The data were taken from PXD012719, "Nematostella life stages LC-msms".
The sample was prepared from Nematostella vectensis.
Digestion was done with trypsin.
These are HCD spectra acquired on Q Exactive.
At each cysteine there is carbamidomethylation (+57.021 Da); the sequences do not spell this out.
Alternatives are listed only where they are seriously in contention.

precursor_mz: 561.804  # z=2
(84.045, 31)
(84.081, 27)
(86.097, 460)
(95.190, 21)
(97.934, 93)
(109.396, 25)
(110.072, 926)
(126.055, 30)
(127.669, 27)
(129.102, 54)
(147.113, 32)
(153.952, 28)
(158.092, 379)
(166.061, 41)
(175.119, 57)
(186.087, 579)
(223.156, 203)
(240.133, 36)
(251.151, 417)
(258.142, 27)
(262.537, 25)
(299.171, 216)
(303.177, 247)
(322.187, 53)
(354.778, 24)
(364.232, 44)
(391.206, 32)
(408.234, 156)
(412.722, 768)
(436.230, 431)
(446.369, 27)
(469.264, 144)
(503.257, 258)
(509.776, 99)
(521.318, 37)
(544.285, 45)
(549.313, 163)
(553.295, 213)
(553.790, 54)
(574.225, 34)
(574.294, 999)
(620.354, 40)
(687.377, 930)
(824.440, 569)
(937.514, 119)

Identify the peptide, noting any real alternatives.
NALHLAAEAGR [secure]

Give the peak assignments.
84.045 Imm-E-H2O | 86.097 Imm-L/I | 110.072 Imm-H | 158.092 a2 | 175.119 y1 | 186.087 b2 | 223.156 LH-CO internal | 251.151 LH internal | 299.171 b3 | 303.177 y3 | 322.187 ALH internal | 364.232 LHL internal | 408.234 a4 | 412.722 y8²⁺ | 436.230 b4 | 469.264 y9²⁺ | 503.257 y5 | 521.318 a5 | 549.313 b5 | 553.295 p-NH3²⁺ | 574.294 y6 | 620.354 b6 | 687.377 y7 | 824.440 y8 | 937.514 y9